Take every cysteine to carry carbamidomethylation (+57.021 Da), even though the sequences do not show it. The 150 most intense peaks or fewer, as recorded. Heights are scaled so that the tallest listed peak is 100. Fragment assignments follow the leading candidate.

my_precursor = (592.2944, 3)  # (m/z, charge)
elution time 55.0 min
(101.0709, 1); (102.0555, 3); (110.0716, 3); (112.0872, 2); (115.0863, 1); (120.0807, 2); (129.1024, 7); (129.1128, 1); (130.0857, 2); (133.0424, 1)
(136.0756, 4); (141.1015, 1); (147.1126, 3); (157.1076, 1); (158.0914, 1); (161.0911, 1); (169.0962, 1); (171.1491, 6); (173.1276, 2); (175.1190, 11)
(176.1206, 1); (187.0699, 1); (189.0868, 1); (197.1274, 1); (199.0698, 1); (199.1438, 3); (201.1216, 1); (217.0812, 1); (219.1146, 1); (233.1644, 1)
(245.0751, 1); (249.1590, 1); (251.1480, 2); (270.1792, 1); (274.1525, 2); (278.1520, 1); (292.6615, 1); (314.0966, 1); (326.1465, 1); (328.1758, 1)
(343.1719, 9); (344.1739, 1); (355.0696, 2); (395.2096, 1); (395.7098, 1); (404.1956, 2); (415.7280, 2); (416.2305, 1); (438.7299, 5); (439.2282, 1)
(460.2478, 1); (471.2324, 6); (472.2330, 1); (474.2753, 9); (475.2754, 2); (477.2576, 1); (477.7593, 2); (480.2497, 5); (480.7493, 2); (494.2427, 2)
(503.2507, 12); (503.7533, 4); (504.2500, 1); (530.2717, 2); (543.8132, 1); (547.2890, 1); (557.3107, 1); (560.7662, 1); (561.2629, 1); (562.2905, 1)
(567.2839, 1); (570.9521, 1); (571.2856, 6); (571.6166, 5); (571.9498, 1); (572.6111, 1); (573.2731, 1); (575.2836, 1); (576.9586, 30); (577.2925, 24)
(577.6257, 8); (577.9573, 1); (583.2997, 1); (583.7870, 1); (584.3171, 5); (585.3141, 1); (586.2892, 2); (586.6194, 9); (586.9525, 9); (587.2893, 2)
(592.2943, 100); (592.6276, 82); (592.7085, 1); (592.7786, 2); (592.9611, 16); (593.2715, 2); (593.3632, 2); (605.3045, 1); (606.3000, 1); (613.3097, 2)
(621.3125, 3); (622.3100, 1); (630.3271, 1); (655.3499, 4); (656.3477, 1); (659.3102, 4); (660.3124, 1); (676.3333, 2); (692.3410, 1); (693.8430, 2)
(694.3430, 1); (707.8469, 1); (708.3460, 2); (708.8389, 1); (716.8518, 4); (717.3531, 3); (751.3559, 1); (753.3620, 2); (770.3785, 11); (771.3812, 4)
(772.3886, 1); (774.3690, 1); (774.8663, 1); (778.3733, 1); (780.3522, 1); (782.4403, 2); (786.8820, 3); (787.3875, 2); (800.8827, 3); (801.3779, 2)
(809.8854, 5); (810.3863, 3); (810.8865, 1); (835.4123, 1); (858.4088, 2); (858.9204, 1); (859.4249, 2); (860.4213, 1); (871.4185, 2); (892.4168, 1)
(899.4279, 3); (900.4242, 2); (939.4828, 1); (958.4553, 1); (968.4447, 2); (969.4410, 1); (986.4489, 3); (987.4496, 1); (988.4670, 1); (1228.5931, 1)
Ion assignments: 175.12 y1, 547.29 y4, 274.15 y4++, 676.33 y5, 395.21 y6++, 438.73 y7++, 503.25 y8++, 560.77 y9++, 716.85 y12++, 774.37 y13++, 809.89 y14++, 343.17 b3, 471.23 b4, 584.32 b5, 292.66 b5++, 655.35 b6, 328.18 b6++, 770.38 b7, 899.43 b8, 986.45 b9, 1228.59 b11, 800.88 b14++, 157.11 y1-H2O, 158.09 y1-NH3, 530.27 y4-NH3, 659.31 y5-NH3, 859.42 y7-NH3, 988.47 y8-NH3, 494.24 y8-H2O++, 707.85 y12-H2O++, 708.35 y12-NH3++, 326.15 b3-NH3, 567.28 b5-NH3, 753.36 b7-NH3, 968.44 b9-H2O, 129.11 a1, 958.46 a9, 586.29 precursor-H2O+++, 586.62 precursor-NH3+++, 592.29 precursor+++, 173.13 SL-CO internal, 187.07 AD internal, 189.09 ES-CO internal, 199.07 ES-H2O internal, 201.12 SL internal, 217.08 ES internal, 245.08 DE internal, 101.07 imm(Q), 102.06 imm(E), 112.09 imm(R-NH3), 176.12 y1 iso1, 344.17 b3 iso1, 395.71 y6++ iso1, 439.23 y7++ iso1, 472.23 b4 iso1, 503.75 y8++ iso1, 504.25 y8++ iso2, 561.26 y9++ iso1, 586.95 precursor-NH3+++ iso1, 587.29 precursor-NH3+++ iso2, 592.63 precursor+++ iso1, 592.96 precursor+++ iso2, 656.35 b6 iso1, 660.31 y5-NH3 iso1, 717.35 y12++ iso1, 771.38 b7 iso1, 772.39 b7 iso2, 774.87 y13++ iso1, 801.38 b14++ iso1, 810.39 y14++ iso1, 810.89 y14++ iso2, 860.42 y7-NH3 iso1, 900.42 b8 iso1, 969.44 b9-H2O iso1, 987.45 b9 iso1
Candidate sequences:
1. RADQLADESLES(+27.99)TRR (0.60)
2. RADQLADESLEST(+27.99)RR (0.30)
These differ only in where the modification sits.
Source protein: Synaptosomal-associated protein 25 (Snap25, P60879); Taxon: Mus musculus; Measured neutral mass: 1773.861 Da

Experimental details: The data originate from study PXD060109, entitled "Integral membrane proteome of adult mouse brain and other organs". Derived from Mus musculus. Proteolysis was carried out with trypsin.